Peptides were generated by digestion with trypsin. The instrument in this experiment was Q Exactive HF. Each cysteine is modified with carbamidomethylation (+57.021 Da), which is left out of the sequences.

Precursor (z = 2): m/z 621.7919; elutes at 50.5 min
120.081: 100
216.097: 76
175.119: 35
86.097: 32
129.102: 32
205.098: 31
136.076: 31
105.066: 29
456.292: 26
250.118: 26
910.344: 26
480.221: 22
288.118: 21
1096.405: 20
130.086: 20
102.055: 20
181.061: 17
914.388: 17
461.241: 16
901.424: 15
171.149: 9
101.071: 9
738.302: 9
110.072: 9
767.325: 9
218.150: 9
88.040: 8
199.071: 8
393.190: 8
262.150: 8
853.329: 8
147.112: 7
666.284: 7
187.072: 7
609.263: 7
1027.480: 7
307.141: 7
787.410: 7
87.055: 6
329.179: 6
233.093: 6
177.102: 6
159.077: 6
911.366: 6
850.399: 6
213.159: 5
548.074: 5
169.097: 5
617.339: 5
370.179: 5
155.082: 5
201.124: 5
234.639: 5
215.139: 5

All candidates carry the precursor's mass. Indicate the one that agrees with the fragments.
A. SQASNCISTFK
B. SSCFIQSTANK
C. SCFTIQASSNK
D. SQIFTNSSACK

It's D: SQIFTNSSACK.

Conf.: secure, 99%
Annotation:
147.112: y1
307.141: y2
666.284: y6
767.325: y7
914.388: y8
1027.480: y9
216.097: b2
329.179: b3
129.102: y1-18
130.086: y1-17
199.071: b2-17
86.097: L/I immonium
87.055: N immonium
101.071: Q immonium
120.081: F immonium